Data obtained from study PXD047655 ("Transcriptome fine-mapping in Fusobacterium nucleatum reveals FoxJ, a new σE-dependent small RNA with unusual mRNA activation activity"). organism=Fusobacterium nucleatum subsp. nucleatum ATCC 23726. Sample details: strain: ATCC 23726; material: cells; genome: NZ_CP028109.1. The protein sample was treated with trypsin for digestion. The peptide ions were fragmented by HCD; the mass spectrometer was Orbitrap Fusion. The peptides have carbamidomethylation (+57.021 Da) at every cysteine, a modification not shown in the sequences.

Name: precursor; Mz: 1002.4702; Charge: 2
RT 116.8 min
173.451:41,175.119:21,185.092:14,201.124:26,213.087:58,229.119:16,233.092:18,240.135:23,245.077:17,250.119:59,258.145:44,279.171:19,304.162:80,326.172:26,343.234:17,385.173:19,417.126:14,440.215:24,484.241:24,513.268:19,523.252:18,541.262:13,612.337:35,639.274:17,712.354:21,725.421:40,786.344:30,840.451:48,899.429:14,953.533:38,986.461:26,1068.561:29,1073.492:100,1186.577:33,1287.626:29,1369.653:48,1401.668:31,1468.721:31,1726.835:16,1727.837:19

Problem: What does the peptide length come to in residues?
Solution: 17 residues in total.

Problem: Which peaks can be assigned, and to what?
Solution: 175.119 (y1 +R), 304.162 (y2 +E), 639.274 (y5 +YGD), 786.344 (y6 +F), 899.429 (y7 +I), 986.461 (y8 +S), 1073.492 (y9 +S), 1186.577 (y10 +I), 1287.626 (y11 +T), 1401.668 (y12 +N), 1726.835 (y15 +PDL), 250.119 (a2), 326.172 (internal PDL), 440.215 (internal PDLN), 541.262 (internal PDLNT), 1727.837 (y15 isotope)

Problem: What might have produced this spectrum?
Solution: NYPDLNTISSIFYGDER (confidence 99%)

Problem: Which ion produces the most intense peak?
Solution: The peak at m/z 1073.492 is the ion y9, which here means the last 9 residues (SSIFYGDER), charge 1+.

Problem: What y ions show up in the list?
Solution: y1, y2, y5, y6, y7, y8, y9, y10, y11, y12 and y15.

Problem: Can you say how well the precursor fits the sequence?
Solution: The mass error is -0.7 ppm, as the calculated m/z is 1002.4709.